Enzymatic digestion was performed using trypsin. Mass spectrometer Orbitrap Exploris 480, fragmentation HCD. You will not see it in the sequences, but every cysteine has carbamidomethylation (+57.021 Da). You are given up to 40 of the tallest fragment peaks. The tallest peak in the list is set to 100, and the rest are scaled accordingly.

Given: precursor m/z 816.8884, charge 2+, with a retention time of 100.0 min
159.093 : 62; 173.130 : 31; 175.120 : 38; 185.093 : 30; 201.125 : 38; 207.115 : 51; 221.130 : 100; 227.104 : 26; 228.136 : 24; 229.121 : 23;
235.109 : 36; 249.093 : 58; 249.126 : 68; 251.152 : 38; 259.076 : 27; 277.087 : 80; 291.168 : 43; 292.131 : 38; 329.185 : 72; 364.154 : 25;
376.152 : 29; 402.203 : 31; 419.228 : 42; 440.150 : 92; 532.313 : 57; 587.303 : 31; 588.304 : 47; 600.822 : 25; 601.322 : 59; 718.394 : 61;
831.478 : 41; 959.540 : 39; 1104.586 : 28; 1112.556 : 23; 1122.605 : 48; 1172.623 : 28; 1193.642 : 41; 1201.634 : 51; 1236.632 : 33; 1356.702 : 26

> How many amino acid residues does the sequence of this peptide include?
Residues: 13.

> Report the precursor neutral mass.
1631.762 Da, the result of (m/z minus 1.00728) times 2.

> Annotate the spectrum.
y3 +GSK (291.168) | y4 +Q (419.228) | y5 +L (532.313) | y6 +W (718.394) | y7 +L (831.478) | y8 +Q (959.540) | y9 +Y (1122.605) | y10 +A (1193.642) | y11 +Y (1356.702) | b2 +M[Oxidation]E (277.087) | b3 +Y (440.150) | y4-NH3 (402.203) | y9-H2O (1104.586) | b2-H2O (259.076) | b3-CH4SO (376.152) | a2 (249.093) | internal YA-CO (207.115) | internal YA (235.109) | internal YQ (292.131) | internal EYA (364.154) | immonium W (159.093)

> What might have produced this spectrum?
M[Oxidation]EYAYQLWLQGSK (0.90)

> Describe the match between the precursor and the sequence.
With a calculated m/z of 816.8900, the error comes to -1.9 ppm.